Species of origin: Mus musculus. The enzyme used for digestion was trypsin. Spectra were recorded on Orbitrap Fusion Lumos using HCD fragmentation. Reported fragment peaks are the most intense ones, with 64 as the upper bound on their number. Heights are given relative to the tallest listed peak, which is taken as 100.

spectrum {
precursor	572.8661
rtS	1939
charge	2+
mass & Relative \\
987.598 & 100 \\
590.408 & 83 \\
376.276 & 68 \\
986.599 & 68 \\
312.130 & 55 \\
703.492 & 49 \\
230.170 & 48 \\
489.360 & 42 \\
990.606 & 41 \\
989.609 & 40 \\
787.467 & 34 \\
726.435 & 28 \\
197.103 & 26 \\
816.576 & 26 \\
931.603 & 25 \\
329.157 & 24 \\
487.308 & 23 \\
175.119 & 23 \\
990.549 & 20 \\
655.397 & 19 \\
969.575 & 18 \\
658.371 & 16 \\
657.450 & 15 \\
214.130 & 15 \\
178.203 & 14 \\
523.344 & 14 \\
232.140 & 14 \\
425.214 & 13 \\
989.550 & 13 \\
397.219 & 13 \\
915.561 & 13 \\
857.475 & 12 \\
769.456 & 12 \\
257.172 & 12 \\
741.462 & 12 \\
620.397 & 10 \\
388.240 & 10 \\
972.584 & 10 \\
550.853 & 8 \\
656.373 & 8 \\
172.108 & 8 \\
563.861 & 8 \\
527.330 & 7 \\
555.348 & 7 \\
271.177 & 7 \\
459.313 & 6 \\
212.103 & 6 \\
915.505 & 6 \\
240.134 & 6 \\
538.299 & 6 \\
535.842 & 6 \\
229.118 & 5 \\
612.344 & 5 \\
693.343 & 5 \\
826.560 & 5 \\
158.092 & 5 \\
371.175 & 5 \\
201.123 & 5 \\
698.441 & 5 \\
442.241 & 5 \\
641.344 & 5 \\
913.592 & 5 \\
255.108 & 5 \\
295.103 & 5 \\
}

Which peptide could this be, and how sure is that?
* GRDLLTLK(tmt) (confidence 0.99)

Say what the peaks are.
b2-NH3 (197.10) | b2 (214.13) | tag ion (230.17) | b3-NH3 (312.13) | b3 (329.16) | y1 (376.28) | b4-NH3 (425.21) | b4 (442.24) | y2 (489.36) | y7-NH3^2 (535.84) | b5-NH3 (538.30) | prec-H2O^2 (563.86) | y3 (590.41) | b6 (656.37) | y4 (703.49) | a7 (741.46) | b7 (769.46) | y5 (816.58) | y6-H2O (913.59) | y6 (931.60)

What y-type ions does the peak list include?
y1, y2, y3, y4, y5 and y6.

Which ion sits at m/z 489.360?
The peak at m/z 489.360 is y2: the last 2 residues (LK), charge 1+.